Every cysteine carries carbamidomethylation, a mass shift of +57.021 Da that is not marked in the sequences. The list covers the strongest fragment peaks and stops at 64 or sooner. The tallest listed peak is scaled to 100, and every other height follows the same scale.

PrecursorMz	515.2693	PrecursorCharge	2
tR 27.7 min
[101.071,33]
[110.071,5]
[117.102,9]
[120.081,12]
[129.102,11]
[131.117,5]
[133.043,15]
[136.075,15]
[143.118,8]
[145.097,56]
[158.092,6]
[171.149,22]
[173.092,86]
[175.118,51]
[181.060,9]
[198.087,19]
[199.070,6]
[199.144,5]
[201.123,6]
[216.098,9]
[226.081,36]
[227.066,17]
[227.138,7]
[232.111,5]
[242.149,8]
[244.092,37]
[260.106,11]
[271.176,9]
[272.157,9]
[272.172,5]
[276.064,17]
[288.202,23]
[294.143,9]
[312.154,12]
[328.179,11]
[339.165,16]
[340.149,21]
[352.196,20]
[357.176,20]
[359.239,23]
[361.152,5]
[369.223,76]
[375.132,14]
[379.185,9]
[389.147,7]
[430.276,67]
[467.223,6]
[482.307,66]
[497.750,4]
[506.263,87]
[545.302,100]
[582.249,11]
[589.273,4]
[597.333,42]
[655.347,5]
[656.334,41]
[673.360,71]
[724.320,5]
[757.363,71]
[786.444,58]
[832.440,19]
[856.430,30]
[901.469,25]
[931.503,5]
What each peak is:
175.118  y1
288.202  y2
359.239  y3
430.276  y4
545.302  y5
673.360  y6
786.444  y7
901.469  y8
244.092  b2
357.176  b3
158.092  y1-NH3
271.176  y2-NH3
655.347  y6-H2O
656.334  y6-NH3
328.179  y6-H2O++
226.081  b2-H2O
227.066  b2-NH3
339.165  b3-H2O
340.149  b3-NH3
467.223  b4-H2O
582.249  b5-H2O
724.320  b7-H2O
101.071  a1
216.098  a2
506.263  precursor-H2O++
242.149  internal-LQ
Best candidate: QDLQDAALR (99%)
Mods: none | Calculated mass: 1028.5251 Da | Precursor mass error: -1.0 ppm | Backbone bonds with an ion: 8 of 8 | Protein: Large ribosomal subunit protein eL28 (LOC116294972, A0A6P8HSX0) | Location: 105-113
Likely interfering peptide: TAVCDIPPR [z=2] - b2 173.092, b3 272.157, y2 272.172, y3 369.223, y4 482.307, y5 597.333, y6 757.363, y7 856.430

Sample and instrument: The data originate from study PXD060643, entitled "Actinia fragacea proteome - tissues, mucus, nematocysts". The sample material stems from Actinia fragacea. The sample: material: nematocysts; extract: SDT buffer protein extract, trypsin digest. Digestion was done with trypsin. The mass spectrometer used for acquisition was Q Exactive HF.